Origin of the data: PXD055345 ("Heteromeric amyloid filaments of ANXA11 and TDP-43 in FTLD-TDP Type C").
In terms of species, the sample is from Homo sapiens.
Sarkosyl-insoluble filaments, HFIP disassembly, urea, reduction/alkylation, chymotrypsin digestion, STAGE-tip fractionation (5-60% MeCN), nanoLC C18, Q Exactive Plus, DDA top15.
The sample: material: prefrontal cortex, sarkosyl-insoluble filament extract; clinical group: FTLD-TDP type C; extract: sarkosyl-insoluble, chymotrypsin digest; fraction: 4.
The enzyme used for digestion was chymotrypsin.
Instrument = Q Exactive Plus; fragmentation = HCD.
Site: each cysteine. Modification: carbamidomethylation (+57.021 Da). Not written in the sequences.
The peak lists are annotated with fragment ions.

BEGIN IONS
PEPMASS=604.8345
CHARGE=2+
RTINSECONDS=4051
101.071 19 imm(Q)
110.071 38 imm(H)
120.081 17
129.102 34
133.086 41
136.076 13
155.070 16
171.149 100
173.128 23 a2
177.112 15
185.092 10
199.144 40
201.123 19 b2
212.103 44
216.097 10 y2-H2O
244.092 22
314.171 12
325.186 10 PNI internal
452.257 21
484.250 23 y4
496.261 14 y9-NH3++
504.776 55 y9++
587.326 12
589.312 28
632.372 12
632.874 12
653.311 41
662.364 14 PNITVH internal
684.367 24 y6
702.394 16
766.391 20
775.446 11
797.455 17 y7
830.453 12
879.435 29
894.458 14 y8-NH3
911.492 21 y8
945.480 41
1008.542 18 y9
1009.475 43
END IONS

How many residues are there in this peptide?
The peptide is 11 residues long.

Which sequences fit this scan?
{"ISPNITVHLQS": 0.99}

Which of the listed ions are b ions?
b2.

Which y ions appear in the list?
y4, y6, y7, y8 and y9.

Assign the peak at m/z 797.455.
The identity of the m/z 797.455 peak is y7: the last 7 residues (ITVHLQS), charge 1+.

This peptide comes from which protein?
Succinyl-CoA:3-ketoacid coenzyme A transferase 1, mitochondrial (OXCT1, P55809), residues 333 to 343.